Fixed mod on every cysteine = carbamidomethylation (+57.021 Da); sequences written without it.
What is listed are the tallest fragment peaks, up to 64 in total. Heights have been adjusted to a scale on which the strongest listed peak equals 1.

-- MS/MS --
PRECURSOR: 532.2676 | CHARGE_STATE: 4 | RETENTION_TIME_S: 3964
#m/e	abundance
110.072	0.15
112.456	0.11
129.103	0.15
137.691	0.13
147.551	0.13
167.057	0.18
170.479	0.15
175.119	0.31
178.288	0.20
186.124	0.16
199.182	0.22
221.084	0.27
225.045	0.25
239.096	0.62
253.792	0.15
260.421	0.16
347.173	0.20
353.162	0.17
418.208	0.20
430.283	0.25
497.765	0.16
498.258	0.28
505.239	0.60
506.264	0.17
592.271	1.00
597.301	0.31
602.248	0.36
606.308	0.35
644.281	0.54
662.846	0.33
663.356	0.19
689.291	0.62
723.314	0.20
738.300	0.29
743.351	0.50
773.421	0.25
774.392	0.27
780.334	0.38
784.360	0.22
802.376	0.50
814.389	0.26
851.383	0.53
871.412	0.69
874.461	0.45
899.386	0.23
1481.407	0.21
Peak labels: 175.119 y1 +R; 430.283 y4 +ALA; 773.421 y7 +VDE; 874.461 y8 +T; 506.264 y9^2 +H; 606.308 y11^2 +EA; 662.846 y12^2 +I; 602.248 b5; 689.291 b6 +S; 802.376 b7 +L; 418.208 b11^3; 784.360 b14^2 +TVD; 597.301 y11-18^2; 110.072 Imm-H
First choice: TNRDDSLIEAHTVDEALAR (prob. 0.99)
Molecular formula: C87H144N28O34
Calculated monoisotopic mass: 2125.0400 Da
Precursor mass error: +0.6 ppm
Cleavages seen: 10 of 18
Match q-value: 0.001
Cleavage: one end was not made by the enzyme
Order taken from the database: T1-D5, E9-A10, V13-D14, A16-A18

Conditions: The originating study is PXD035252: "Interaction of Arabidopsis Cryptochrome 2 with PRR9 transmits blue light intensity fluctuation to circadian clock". The sample material stems from Arabidopsis thaliana. Conditions of this sample: genotype: PRR9:PRR9-GFP transgenic; material: seedlings; treatment: blue light 40 µmol m-2 s-1; time: 5 h blue light from ZT0 (ZT5); medium: MS medium with 3% sucrose; extract: GFP-Trap immunoprecipitation of PRR9-GFP, on-bead trypsin digest. Peptides were generated by digestion with trypsin. Instrument: Orbitrap Fusion Lumos, HCD.